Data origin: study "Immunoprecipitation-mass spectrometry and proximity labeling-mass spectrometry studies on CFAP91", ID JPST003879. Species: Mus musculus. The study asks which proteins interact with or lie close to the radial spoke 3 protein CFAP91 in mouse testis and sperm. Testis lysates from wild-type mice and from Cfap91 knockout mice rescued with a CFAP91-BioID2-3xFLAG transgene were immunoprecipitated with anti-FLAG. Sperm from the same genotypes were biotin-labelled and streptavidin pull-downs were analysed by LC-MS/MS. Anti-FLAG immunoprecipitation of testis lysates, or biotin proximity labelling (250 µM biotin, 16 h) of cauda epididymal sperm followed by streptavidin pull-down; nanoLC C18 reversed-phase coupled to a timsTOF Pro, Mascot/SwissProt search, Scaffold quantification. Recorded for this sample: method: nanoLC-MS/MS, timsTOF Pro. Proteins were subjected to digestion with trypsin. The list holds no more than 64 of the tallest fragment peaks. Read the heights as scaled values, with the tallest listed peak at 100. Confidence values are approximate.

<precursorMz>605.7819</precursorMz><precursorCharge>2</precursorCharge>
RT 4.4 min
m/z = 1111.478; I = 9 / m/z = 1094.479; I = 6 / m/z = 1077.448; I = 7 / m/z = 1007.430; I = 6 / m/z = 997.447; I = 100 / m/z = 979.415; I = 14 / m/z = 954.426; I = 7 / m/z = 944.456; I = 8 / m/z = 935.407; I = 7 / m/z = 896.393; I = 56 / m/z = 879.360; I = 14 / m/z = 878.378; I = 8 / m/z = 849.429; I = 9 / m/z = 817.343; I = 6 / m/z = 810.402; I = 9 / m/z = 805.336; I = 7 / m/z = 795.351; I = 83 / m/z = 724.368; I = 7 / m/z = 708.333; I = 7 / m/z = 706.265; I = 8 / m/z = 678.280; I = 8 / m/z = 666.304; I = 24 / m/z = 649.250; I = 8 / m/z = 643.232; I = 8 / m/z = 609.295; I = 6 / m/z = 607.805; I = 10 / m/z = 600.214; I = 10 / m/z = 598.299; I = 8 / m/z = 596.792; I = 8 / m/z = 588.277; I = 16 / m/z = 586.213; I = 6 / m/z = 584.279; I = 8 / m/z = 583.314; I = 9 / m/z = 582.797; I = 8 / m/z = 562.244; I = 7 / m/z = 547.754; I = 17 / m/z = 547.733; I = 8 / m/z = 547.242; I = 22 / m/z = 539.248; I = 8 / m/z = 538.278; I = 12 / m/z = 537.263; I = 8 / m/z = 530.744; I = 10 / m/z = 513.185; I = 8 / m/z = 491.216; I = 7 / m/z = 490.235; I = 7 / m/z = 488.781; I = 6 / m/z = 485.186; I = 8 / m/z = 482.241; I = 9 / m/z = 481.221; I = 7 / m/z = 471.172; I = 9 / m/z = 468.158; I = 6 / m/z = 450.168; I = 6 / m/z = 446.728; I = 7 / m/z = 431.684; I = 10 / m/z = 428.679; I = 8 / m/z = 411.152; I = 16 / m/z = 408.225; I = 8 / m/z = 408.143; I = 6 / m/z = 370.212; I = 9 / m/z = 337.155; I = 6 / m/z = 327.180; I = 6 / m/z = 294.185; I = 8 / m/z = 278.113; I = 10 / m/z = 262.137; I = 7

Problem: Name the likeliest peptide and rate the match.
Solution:
1. VNTTEEENFK 0.99

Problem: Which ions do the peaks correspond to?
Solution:
m/z 294.19: y2
m/z 408.23: y3
m/z 537.26: y4
m/z 547.24: y9-H2O++
m/z 547.73: y9-NH3++
m/z 666.30: y5
m/z 795.35: y6
m/z 878.38: y7-H2O
m/z 879.36: y7-NH3
m/z 896.39: y7
m/z 997.45: y8
m/z 1094.48: y9-NH3
m/z 1111.48: y9

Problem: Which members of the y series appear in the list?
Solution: y2, y3, y4, y5, y6, y7, y8 and y9.